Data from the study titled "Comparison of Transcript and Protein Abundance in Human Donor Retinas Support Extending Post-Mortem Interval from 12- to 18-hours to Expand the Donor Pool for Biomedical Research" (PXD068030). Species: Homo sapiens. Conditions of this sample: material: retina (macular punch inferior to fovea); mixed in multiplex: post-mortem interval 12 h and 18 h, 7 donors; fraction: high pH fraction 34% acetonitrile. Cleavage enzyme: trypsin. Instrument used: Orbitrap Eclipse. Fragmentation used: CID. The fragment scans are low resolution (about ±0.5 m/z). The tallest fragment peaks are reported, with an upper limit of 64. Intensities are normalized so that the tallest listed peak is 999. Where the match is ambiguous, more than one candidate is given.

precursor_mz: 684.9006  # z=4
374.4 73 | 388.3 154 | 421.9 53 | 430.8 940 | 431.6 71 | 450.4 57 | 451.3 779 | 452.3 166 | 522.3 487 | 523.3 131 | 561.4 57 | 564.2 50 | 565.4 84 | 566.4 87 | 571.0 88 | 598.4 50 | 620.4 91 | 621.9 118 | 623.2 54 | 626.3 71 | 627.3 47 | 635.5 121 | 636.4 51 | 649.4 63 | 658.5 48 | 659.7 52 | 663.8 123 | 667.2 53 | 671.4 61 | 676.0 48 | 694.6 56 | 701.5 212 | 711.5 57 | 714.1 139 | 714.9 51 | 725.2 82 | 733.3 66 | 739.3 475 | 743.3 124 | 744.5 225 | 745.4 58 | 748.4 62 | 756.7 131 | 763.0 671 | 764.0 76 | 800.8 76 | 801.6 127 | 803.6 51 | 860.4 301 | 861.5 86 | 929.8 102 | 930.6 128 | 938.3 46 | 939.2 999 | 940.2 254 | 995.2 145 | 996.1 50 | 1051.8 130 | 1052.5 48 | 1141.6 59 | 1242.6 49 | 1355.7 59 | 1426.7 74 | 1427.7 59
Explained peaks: {"b5²⁺": 430.8, "y1": 451.3, "y1 M+1": 452.3, "y2": 522.3, "y2 M+1": 523.3, "b8²⁺": 566.4, "y3": 635.5, "y3 M+1": 636.4, "y4": 748.4, "y11²⁺": 803.6, "b5": 860.4, "y14²⁺": 939.2, "b15²⁺": 995.2, "b16²⁺": 1051.8}
Call: (+42.01)-AGEQK(+304.21)PSSNLLEQFILLAK(+304.21)
Confidence: 99%
Formula: C112[13C]14H208N26[15N]4O36
Backbone bonds with an ion: 6 of 18
Protein: COP9 signalosome complex subunit 7b (COPS7B, Q9H9Q2)
Location: 2-20
Protein's organism: Homo sapiens
Neutral mass: 2735.573 Da